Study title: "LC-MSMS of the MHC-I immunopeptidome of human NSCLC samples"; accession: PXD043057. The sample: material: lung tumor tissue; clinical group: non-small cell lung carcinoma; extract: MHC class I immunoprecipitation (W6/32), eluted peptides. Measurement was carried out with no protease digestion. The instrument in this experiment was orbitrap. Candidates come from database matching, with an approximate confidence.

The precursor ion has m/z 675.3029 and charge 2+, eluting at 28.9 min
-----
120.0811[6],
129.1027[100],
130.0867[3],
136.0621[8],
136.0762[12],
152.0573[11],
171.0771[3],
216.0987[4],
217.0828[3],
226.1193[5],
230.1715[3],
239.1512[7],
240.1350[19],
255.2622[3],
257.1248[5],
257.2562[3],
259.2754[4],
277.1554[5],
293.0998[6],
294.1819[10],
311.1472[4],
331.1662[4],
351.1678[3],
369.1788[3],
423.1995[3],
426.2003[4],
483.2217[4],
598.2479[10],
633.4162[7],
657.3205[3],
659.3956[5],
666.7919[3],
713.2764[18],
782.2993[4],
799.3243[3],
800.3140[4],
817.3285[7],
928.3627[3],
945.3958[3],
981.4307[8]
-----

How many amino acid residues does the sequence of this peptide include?
It has 12 residues.

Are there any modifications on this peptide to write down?
Yes. Present: cyclisation to pyroglutamate on the N-terminus.

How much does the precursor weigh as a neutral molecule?
Applying (m/z − 1.00728) × 2 yields 1348.591 Da.

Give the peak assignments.
120.08,Imm-F
277.16,y2-NH3
294.18,y2
351.17,b3-H2O
369.18,b3
426.20,b4
483.22,b5
598.25,b6
666.79,precursor-NH3 2+
713.28,b7
782.30,b8-H2O
800.31,b8
928.36,b9
981.43,y9

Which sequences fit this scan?
[Gln->pyro-Glu]-QEKGGDDSQQKF
How sure: 99%
Could also be: none

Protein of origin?
Pre-mRNA-splicing factor ISY1 homolog (ISY1, Q9ULR0), residues 228 to 239.

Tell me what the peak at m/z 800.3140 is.
m/z 800.3140, ion b8, the first 8 residues (QEKGGDDS), charge 1+.

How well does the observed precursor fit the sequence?
The m/z should be 675.3020 in theory, so the error is +1.3 ppm.